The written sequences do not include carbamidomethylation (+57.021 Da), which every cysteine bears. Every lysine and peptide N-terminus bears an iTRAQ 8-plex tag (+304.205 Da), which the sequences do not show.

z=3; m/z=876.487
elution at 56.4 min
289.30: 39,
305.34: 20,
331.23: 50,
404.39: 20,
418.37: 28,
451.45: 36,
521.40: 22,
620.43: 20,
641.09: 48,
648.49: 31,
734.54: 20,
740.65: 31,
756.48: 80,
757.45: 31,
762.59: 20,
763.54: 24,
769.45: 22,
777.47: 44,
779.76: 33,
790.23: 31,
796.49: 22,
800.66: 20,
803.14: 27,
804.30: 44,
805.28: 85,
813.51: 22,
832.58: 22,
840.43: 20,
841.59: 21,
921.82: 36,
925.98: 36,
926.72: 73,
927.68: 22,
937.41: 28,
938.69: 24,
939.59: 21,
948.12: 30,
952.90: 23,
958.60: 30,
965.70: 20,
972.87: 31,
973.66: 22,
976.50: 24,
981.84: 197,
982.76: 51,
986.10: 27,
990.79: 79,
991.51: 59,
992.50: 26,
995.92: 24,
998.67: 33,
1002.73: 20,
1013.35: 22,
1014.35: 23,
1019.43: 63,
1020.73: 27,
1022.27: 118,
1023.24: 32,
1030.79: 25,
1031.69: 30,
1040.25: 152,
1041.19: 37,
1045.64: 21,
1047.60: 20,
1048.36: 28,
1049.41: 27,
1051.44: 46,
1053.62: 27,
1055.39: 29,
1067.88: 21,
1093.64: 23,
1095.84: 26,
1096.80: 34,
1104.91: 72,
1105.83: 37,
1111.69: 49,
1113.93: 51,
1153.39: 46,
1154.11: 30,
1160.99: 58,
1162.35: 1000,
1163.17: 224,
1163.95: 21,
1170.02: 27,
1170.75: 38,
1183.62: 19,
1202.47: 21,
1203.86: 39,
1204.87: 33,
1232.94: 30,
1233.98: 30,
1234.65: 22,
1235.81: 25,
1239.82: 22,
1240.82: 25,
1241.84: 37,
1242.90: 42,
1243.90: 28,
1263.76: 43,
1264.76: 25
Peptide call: PFVELETNLPASRIPAGLENR [99%]
Modifications: only the fixed ones
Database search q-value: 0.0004
Protein match: D-dopachrome decarboxylase (Ddt, P80254)
Position in protein: 2-22
Order taken from the database: P1-V3, L5-E6, T7-N8, L9-P10, A11-I14, P15-L18, N20-R21
Marked peaks: 289.30 y2 | 418.37 y3 | 521.40 a2 | 620.43 a3 | 648.49 b3 | 756.48 y7 | 757.45 y7 isotope | 777.47 b4 | 805.28 y15++ | 981.84 y18-H2O++ | 1040.25 y19++ or b17-H2O++ | 1183.62 y11 | 1234.65 b8

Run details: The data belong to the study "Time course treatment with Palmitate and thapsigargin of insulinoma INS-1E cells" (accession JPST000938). The sample material stems from Rattus rattus. Recorded for this sample: material: INS-1E insulinoma cells; strain: INS-1E. Digestion protease: trypsin. Recorded with CID fragmentation (instrument: LTQ Orbitrap Velos). Fragment m/z values are accurate only to about 0.5.